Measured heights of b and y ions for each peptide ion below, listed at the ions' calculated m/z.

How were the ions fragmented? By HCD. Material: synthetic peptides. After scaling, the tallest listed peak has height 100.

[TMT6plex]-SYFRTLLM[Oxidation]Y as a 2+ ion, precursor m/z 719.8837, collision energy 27
[182.081,10] y1
[317.202,21] b1
[329.117,42] y2
[392.221,10] b4^2
[442.201,13] y3
[442.745,15] b5^2
[480.266,16] b2
[499.287,13] b6^2
[555.829,35] b7^2
[627.334,13] b3
[629.347,100] b8^2
[812.433,7] y6
[959.502,8] y7
[1110.651,15] b7
[1122.565,14] y8

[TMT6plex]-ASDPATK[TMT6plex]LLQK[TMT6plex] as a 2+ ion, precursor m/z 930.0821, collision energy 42
[301.207,22] b1
[376.276,24] y1
[388.239,14] b2
[503.266,100] b3
[504.334,16] y2
[544.384,2] y5^2
[565.335,7] b7^2
[594.908,2] y6^2
[600.319,3] b4
[617.418,14] y3
[621.877,3] b8^2
[671.356,6] b5
[678.419,4] b9^2
[678.953,17] y8^2
[730.502,10] y4
[772.404,5] b6
[1129.662,6] b7
[1188.808,3] y6
[1242.746,4] b8
[1356.898,13] y8

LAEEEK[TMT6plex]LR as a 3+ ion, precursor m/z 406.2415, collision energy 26
[175.119,6] y1
[185.128,10] b2
[323.234,3] y3^2
[387.755,4] y4^2
[452.277,14] y5^2
[516.798,82] y6^2
[552.317,100] y7^2

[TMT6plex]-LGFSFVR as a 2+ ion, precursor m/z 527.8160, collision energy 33
[175.119,100] y1
[274.187,4] y2
[343.254,25] b1
[400.276,8] b2
[421.256,3] y3
[508.288,7] y4
[547.344,18] b3
[634.376,52] b4
[655.356,4] y5
[712.378,51] y6
[781.445,100] b5
[880.513,45] b6

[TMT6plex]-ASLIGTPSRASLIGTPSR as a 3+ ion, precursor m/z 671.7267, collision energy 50
[175.119,89] y1
[259.140,1] y5^2
[262.151,7] y2
[301.207,54] b1
[359.204,24] y3
[388.239,98] b2
[460.251,4] y4
[501.323,100] b3
[517.273,19] y5
[529.309,2] y10^2
[556.835,5] b9^2
[592.353,2] b10^2
[614.407,36] b4
[621.352,2] y12^2
[630.357,15] y6
[635.869,7] b11^2
[671.429,46] b5
[692.411,3] b12^2
[743.441,9] y7
[772.477,22] b6
[777.464,2] b14^2
[813.470,3] y16^2
[830.473,12] y8
[901.510,14] y9
[956.561,4] b8

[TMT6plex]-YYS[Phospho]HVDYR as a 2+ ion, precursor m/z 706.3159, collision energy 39
[175.119,16] y1
[338.182,100] y2
[393.234,13] b1
[453.209,3] y3
[556.297,8] b2
[689.337,4] y5

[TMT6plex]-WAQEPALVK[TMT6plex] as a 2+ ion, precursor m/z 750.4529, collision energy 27
[376.276,58] y1
[378.763,3] y5^2
[416.250,48] b1
[475.344,14] y2
[487.287,24] b2
[588.428,7] y3
[615.345,22] b3
[744.388,94] b4
[756.518,100] y5
[885.561,15] y6
[912.478,6] b6
[1013.619,14] y7
[1025.562,11] b7
[1084.656,27] y8
[1124.630,14] b8

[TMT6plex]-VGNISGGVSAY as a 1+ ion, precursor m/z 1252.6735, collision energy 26
[329.239,18] b1
[386.260,6] b2
[500.303,27] b3
[553.262,2] y6
[613.387,63] b4
[640.294,2] y7
[700.419,47] b5
[753.378,2] y8
[757.441,21] b6
[814.462,36] b7
[913.530,100] b8
[924.442,7] y10
[1000.562,55] b9
[1071.600,71] b10